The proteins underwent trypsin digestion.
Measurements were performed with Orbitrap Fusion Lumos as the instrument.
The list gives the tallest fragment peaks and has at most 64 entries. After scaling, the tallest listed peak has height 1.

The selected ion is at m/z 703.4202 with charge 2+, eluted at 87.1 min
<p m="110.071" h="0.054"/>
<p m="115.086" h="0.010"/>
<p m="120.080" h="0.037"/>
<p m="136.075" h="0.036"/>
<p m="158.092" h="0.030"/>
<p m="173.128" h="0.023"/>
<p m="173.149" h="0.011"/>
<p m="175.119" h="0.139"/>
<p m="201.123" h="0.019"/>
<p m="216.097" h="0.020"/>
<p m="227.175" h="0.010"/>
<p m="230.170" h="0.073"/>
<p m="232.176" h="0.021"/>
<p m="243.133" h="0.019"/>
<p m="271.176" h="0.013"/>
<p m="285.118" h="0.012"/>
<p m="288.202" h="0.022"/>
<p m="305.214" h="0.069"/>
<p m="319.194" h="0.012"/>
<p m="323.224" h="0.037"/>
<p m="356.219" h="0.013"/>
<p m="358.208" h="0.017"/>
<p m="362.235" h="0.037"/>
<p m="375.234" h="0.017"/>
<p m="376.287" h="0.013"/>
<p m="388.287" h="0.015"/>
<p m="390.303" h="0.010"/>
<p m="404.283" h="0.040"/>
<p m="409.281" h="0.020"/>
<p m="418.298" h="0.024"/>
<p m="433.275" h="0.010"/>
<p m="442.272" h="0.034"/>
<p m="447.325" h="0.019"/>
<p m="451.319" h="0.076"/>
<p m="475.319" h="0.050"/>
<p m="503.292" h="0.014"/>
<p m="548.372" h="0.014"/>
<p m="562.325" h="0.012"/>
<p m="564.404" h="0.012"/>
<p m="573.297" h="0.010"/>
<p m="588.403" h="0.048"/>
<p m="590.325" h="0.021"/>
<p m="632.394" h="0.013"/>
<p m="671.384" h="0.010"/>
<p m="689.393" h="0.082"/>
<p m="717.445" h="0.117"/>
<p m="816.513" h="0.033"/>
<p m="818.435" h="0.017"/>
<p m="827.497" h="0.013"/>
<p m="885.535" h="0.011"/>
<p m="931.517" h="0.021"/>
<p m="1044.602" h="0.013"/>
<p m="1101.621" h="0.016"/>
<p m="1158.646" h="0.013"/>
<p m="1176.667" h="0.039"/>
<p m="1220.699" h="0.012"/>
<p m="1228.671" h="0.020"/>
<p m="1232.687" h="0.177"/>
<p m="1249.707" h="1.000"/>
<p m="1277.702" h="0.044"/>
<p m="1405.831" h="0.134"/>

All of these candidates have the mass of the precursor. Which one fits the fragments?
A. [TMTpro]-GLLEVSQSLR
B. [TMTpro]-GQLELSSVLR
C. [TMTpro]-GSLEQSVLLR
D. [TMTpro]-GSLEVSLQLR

Option A, [TMTpro]-GLLEVSQSLR.

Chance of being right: 0.99
Fragment ions:
  175.119 y1 +R
  288.202 y2 +L
  375.234 y3 +S
  503.292 y4 +Q
  590.325 y5 +S
  689.393 y6 +V
  818.435 y7 +E
  931.517 y8 +L
  1044.602 y9 +L
  362.235 b1 +[TMTpro]-G
  475.319 b2 +L
  588.403 b3 +L
  717.445 b4 +E
  816.513 b5 +V
  158.092 y1-NH3
  271.176 y2-NH3
  358.208 y3-NH3
  573.297 y5-NH3
  671.384 y6-H2O
  885.535 b6-H2O
  447.325 a2
  1405.831 p
  356.219 internal-LLE
  305.214 intact tag